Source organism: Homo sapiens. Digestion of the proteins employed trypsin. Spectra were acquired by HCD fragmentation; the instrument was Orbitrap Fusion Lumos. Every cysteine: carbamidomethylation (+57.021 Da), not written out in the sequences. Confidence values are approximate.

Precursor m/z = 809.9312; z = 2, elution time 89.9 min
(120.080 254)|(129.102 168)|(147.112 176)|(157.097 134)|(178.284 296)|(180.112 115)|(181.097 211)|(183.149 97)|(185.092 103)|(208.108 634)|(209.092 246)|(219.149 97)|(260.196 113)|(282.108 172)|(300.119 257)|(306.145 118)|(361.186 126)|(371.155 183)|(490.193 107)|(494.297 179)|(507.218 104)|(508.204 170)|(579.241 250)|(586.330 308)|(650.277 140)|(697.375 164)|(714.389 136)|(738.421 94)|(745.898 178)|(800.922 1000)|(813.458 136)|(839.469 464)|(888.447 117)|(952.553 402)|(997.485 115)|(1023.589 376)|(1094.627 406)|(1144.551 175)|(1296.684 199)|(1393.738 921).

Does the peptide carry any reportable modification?
Nope.

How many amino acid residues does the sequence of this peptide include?
Residue count: 15.

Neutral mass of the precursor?
From (m/z − 1.00728) × 2 we get 1617.848 Da.

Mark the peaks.
147.112: y1
260.196: y2
494.297: y4
738.421: y6
839.469: y7
952.553: y8
1023.589: y9
1094.627: y10
1296.684: y12
1393.738: y13
697.375: y13^2+
745.898: y14^2+
129.102: y1-18
208.108: b2-18
209.092: b2-17
306.145: b3-17
507.218: b5-18
508.204: b5-17
579.241: b6-17
650.277: b7-17
800.922: parent-18^2+
157.097: internal PS-28
185.092: internal PS
282.108: internal PSD-18
300.119: internal PSD
371.155: internal PSDA
120.080: imm F

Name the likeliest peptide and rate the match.
- QPPSDAALTMLSFIK, very high, 99%

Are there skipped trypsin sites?
It has none.